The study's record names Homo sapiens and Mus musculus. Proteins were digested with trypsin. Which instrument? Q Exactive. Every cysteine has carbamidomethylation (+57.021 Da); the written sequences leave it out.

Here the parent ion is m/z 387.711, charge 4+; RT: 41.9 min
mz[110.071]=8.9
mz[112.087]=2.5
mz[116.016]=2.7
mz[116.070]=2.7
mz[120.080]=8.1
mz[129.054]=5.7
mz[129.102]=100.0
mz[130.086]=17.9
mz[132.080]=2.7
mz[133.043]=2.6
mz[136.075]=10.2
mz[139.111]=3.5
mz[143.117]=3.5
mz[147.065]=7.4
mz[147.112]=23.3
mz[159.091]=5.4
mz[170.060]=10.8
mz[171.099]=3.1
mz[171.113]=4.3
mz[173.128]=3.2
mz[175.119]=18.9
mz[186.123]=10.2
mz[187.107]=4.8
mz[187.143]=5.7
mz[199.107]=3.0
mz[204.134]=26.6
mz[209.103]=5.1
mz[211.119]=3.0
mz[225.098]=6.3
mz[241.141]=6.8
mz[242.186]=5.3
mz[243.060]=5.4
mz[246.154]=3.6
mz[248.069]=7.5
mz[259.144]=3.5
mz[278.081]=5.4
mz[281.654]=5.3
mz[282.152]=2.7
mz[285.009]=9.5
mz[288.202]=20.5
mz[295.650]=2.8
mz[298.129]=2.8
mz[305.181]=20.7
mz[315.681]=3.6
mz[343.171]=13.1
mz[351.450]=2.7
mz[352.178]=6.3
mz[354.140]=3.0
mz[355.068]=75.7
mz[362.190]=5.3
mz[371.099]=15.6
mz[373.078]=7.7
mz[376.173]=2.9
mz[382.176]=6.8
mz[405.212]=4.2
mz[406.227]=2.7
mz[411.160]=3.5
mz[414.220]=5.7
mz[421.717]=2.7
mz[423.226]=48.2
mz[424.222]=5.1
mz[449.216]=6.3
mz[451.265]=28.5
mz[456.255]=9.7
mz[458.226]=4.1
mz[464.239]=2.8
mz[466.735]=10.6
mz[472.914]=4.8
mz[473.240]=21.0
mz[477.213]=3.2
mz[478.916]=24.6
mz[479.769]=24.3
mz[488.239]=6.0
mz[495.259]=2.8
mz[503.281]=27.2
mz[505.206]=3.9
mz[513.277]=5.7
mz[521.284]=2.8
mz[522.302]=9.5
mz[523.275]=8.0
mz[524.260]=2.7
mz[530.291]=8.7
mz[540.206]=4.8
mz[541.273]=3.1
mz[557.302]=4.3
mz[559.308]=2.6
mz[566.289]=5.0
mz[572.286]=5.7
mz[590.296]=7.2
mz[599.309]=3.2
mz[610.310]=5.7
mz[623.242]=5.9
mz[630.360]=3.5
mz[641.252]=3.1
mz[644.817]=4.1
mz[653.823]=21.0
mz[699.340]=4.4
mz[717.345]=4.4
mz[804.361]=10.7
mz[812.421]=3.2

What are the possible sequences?
- IKSCTLARDPTTGK (confident)

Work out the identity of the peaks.
129.10 = y1-H2O | 423.23 = y8++ | 503.28 = y5 | 204.13 = y2 | 478.92 = y13+++ | 479.77 = y9++ | 147.11 = y1 | 653.82 = y12++ | 305.18 = y3 | 130.09 = y1-NH3 | 343.17 = ARD internal | 186.12 = y2-H2O | 456.26 = LARD internal | 530.29 = y10++ | 523.28 = b9++ | 590.30 = b5 | 610.31 = y11++ | 414.22 = y8-H2O++ | 572.29 = b5-H2O | 242.19 = b2 | 187.11 = y2-NH3 | 644.82 = y12-H2O++ | 477.21 = KSCT internal | 295.65 = b5++ | 521.28 = y10-H2O++ | 406.23 = y4 | 133.04 = immonium C(cam) | 112.09 = immonium R-NH3

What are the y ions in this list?
y1, y2, y3, y4, y5, y8, y9, y10, y11, y12 and y13.

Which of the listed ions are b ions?
b2, b5 and b9.

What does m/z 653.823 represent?
Ion: y12++. m/z: 653.823. Corresponds to the last 12 residues (SCTLARDPTTGK), charge 2+.